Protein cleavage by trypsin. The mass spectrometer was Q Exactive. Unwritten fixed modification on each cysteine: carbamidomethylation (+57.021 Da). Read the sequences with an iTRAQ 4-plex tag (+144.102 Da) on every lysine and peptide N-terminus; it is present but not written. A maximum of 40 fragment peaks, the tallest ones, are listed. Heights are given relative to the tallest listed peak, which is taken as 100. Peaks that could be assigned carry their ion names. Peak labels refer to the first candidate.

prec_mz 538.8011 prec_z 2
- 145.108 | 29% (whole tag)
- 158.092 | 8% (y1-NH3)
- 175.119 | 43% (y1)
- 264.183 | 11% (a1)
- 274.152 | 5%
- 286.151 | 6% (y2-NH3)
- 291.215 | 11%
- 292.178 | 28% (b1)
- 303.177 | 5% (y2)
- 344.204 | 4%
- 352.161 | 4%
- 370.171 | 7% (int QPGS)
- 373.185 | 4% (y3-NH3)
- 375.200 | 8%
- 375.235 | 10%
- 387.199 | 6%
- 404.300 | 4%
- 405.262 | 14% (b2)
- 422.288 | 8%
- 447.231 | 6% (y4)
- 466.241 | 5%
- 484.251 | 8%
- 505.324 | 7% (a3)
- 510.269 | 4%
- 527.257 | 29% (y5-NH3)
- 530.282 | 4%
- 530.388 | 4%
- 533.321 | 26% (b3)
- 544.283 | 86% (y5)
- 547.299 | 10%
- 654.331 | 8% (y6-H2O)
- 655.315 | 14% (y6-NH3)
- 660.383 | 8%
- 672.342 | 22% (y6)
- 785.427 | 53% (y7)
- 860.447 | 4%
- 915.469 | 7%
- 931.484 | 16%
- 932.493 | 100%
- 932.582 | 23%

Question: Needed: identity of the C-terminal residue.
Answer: Arginine, written R.

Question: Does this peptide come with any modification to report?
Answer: No.

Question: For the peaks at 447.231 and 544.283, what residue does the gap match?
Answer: Spacing 97.052 -> proline (P), residue mass 97.053.

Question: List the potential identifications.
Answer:
1. FLQPGSQR, 99%